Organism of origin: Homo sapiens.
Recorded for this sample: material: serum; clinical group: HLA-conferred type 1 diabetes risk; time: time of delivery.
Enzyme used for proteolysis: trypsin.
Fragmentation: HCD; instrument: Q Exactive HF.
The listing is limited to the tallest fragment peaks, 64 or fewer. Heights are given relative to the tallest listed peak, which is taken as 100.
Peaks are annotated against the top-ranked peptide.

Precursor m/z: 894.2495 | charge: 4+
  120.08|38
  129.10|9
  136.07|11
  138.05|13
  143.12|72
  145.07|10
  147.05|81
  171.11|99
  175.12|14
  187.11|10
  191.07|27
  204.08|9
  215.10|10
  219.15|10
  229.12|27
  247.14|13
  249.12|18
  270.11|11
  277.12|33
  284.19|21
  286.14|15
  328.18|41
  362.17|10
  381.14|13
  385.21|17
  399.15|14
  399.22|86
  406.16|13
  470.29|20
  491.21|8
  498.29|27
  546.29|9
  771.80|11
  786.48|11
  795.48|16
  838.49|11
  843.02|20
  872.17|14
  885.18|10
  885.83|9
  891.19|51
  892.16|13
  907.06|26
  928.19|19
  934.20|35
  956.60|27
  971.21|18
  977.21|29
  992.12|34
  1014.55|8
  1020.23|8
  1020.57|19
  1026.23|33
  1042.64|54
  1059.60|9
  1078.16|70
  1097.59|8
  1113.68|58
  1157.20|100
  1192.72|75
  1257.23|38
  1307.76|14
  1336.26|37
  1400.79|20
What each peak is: 120.08 (immonium F), 143.12 (a2), 171.11 (b2), 175.12 (y1), 187.11 (DV-CO internal), 215.10 (DV internal), 219.15 (VF-CO internal), 229.12 (LD internal), 247.14 (VF internal), 249.12 (FE-CO internal), 277.12 (FE internal), 284.19 (b3), 328.18 (VLD internal), 362.17 (DVF internal), 399.22 (b4), 406.16 (FEE internal), 470.29 (a5), 491.21 (DVFE internal), 498.29 (b5), 771.80 (y22+++), 786.48 (y14++), 795.48 (y23+++), 838.49 (y24+++), 843.02 (y15++), 872.17 (y25+++), 891.19 (y26+++), 907.06 (y16++), 934.20 (y27+++), 956.60 (y17++), 977.21 (y28+++), 992.12 (y18++), 1026.23 (y29+++), 1042.64 (y19++), 1078.16 (y20++), 1097.59 (y31+++), 1113.68 (y21++), 1157.20 (y22++), 1192.72 (y23++), 1257.23 (y24++), 1307.76 (y25++), 1336.26 (y26++), 1400.79 (y27++)
Interpretation: AVLDVFEEGTEASAATAVKITLLSALVETRTIVR
Certainty: high, 99%
Modifications: none; Error: +0.7 ppm; Matched intensity: 79%; Residues the ladder does not order: A1-V2, T21-V33